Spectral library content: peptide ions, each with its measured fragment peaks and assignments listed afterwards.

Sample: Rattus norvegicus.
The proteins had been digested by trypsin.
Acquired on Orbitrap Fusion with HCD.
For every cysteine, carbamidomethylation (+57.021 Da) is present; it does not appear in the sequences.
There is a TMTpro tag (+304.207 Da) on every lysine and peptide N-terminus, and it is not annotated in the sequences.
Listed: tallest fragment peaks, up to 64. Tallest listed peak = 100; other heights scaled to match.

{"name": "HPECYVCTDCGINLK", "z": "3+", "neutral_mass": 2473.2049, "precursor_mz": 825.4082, "msms": {"136.076": [5, "immonium Y"], "143.118": [4, "int. GI-CO"], "171.113": [4, "int. GI"], "199.108": [4, "int. PE-CO"], "218.059": [5, "int. CG"], "227.103": [9, "int. PE"], "230.170": 9, "232.177": 4, "233.180": 5, "242.077": 3, "248.194": 4, "262.085": [4, "int. CT"], "296.106": [8, "int. CY-CO"], "296.124": 6, "305.214": [17, "tag ion"], "311.171": 3, "320.690": 9, "324.101": [5, "int. CY"], "331.143": [4, "int. CGI"], "333.086": [3, "int. DCG"], "334.688": [17, "b(3)++"], "359.102": [3, "int. CTD-H2O"], "359.138": 3, "369.198": 16, "377.112": [6, "int. CTD"], "387.133": [20, "int. PEC"], "388.287": 7, "400.705": 7, "404.283": 3, "414.278": [35, "a(1)+"], "414.703": [34, "b(4)++"], "418.298": 3, "419.257": 6, "423.169": [4, "int. CYV"], "436.733": 3, "441.269": 4, "442.273": [100, "b(1)+"], "450.730": 12, "451.319": [57, "y(1)+"], "459.187": 3, "482.237": 11, "496.235": [18, "b(5)++"], "522.202": 4, "531.772": 5, "532.341": 5, "545.769": [8, "b(6)++"], "550.196": [6, "int. PECY"], "564.404": [22, "y(2)+"], "574.388": 3, "645.425": 4, "649.264": [3, "int. PECYV"], "661.420": [6, "y(3)-NH3+"], "668.368": [12, "b(3)+"], "678.446": [27, "y(3)+"], "737.389": 4, "761.473": 5, "798.482": 7, "828.399": [5, "b(4)+"], "848.553": [5, "y(5)+"], "963.468": [5, "a(5)+"], "991.462": [7, "b(5)+"], "1062.535": [4, "a(6)+"], "1090.530": [10, "b(6)+"], "1108.647": 8}}
How sure: 99%

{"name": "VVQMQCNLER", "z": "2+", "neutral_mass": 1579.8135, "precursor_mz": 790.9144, "msms": {"136.076": 9, "158.092": [10, "y(1)-NH3+"], "175.119": [74, "y(1)+"], "212.467": 14, "212.473": 43, "228.134": 14, "230.170": 30, "232.177": 10, "233.180": 13, "260.106": 13, "269.124": 8, "275.080": 14, "287.134": [9, "y(2)-NH3+"], "289.096": 7, "304.161": [7, "y(2)+"], "305.214": [62, "tag ion"], "323.225": 9, "348.257": 6, "362.236": 11, "371.138": 9, "376.288": [56, "a(1)+"], "386.112": 9, "388.165": [17, "int. QMQ"], "404.282": [100, "b(1)+"], "417.245": [9, "y(3)+"], "420.137": [8, "int. MQC"], "433.273": 15, "451.320": 37, "490.294": 20, "503.351": [46, "b(2)+"], "514.262": [18, "y(4)-NH3+"], "531.288": [10, "y(4)+"], "575.382": 9, "576.367": 9, "603.378": 24, "603.413": [7, "a(3)+"], "631.409": [59, "b(3)+"], "647.262": 7, "675.398": 7, "691.318": [13, "y(5)+"], "716.461": 13, "758.295": 10, "758.916": 9, "762.450": [16, "b(4)+"], "819.376": [7, "y(6)+"], "890.508": [12, "b(5)+"], "950.417": [19, "y(7)+"], "1061.455": [7, "y(8)-NH3+"], "1078.477": [14, "y(8)+"], "1177.544": [36, "y(9)+"], "1276.610": 8, "1351.656": 9, "1357.690": 8, "1361.712": 15, "1402.655": 11, "1403.659": 17, "1406.662": 10, "1407.668": 12, "1408.678": 17, "1419.683": 39, "1420.684": 89, "1423.692": 51, "1425.699": 67, "1426.701": 77}}
How sure: 99%

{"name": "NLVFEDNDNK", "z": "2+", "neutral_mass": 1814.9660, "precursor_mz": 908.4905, "msms": {"138.055": 3, "173.150": 4, "178.166": 5, "230.170": 32, "232.177": 10, "233.180": 12, "248.194": 5, "276.230": 3, "304.211": 3, "305.214": [38, "tag ion"], "357.609": 3, "376.251": 4, "376.288": 11, "388.288": 19, "391.262": [8, "a(1)+"], "404.283": 18, "406.262": 9, "419.257": [100, "b(1)+"], "420.241": 20, "434.257": 17, "451.320": [30, "y(1)+"], "461.304": 4, "463.282": 3, "504.346": [37, "a(2)+"], "505.330": 8, "517.367": 8, "532.341": [80, "b(2)+"], "532.364": 4, "533.325": 9, "538.352": 6, "540.261": 4, "548.336": [5, "y(2)-NH3+"], "565.362": [32, "y(2)+"], "586.389": 4, "603.414": [13, "a(3)+"], "606.321": 3, "618.415": 4, "631.410": [49, "b(3)+"], "645.425": 3, "646.408": 4, "680.389": [10, "y(3)+"], "719.407": 3, "720.879": 4, "720.913": 8, "750.482": [4, "a(4)+"], "765.476": 4, "775.452": 8, "778.477": [17, "b(4)+"], "793.461": 3, "794.433": [19, "y(4)+"], "891.452": [4, "y(5)-H2O+"], "938.512": 7, "1020.488": [4, "y(6)-H2O+"], "1022.546": [12, "b(6)+"], "1027.836": 3, "1038.499": [4, "y(6)+"], "1039.506": [5, "y(6)+ M+1"], "1094.225": 3, "1185.566": [8, "y(7)+"], "1251.620": [4, "b(8)+"], "1284.632": [3, "y(8)+"], "1365.665": [5, "b(9)+"], "1659.843": 5, "1731.481": 3}}
How sure: 99%